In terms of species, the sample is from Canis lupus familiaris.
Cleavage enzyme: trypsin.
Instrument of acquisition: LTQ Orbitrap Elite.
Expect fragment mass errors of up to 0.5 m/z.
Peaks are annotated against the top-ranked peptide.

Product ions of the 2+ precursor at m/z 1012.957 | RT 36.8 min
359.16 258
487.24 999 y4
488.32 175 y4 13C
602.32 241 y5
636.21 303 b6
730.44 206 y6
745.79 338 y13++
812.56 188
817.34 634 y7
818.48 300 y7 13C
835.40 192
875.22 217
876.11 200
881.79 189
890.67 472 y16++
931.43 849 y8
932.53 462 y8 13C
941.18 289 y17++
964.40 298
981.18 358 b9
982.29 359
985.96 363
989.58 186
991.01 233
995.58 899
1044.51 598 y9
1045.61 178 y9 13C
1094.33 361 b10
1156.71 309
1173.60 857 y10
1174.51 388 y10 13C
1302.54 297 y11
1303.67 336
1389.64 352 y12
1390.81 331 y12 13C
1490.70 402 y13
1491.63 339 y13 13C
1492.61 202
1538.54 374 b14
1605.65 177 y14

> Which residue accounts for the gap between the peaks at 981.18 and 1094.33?
Delta = 113.15; match: leucine or isoleucine (L/I) (residue mass 113.08).

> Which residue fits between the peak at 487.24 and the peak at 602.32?
The residue mass of aspartate (D) is 115.03, which matches the gap of 115.08.

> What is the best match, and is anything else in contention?
1) [Carbamidomethyl]-STSSDTSEELNSQDSPRK, probability 0.85